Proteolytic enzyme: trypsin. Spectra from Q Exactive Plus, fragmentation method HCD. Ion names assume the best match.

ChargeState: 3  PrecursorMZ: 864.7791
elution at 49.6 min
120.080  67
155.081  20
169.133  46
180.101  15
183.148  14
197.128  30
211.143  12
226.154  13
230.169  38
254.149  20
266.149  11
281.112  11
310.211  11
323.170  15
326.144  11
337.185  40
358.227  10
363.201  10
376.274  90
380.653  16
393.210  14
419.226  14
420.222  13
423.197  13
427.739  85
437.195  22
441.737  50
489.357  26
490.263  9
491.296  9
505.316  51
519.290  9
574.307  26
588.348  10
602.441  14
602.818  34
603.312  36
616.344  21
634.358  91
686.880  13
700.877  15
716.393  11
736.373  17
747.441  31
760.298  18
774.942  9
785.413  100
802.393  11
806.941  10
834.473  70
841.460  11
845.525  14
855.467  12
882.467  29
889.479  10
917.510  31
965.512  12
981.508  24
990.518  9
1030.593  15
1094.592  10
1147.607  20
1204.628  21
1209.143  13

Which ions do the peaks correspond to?
ion	m/z
y1 +K[+229.1629]	376.27
y2 +E	505.32
y3 +E	634.36
y4 +I	747.44
y5 +S	834.47
y6 +M[+15.9949]	981.51
y7 +I	1094.59
y13++	806.94
y14++ +P	855.47
b1 +[+229.1629]-Q	358.23
b3 +MN	603.31
b4 +L	716.39
y3-H2O	616.34
y6-CH4SO	917.51
y7-CH4SO	1030.59
y11-H2O++	700.88
y13-CH4SO++	774.94
b5-H3PO4	785.41
b6-H3PO4	882.47
b9-H3PO4	1147.61
b10-H3PO4	1204.63
int. GP	155.08
int. PV-CO	169.13
int. PV	197.13
int. GPV	254.15
int. PPA	266.15
int. PVI	310.21
int. PPAG	323.17
int. PPPA	363.20
int. PPPAG	420.22
int. PPAGPV	519.29
intact tag	230.17

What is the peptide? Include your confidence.
[+229.1629]-QMNLS[+79.9663]PPPAGPVIM[+15.9949]SIEEK[+229.1629]
Confidence: 0.99

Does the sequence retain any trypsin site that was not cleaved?
No missed sites.

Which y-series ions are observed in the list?
y1, y2, y3, y4, y5, y6, y7, y13 and y14.

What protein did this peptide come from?
Pabpn1 protein (pabpn1, Q6NUT4), residues 74 to 92.

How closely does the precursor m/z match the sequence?
The theoretical value, m/z 864.7788, yields a relative error of +0.3 ppm.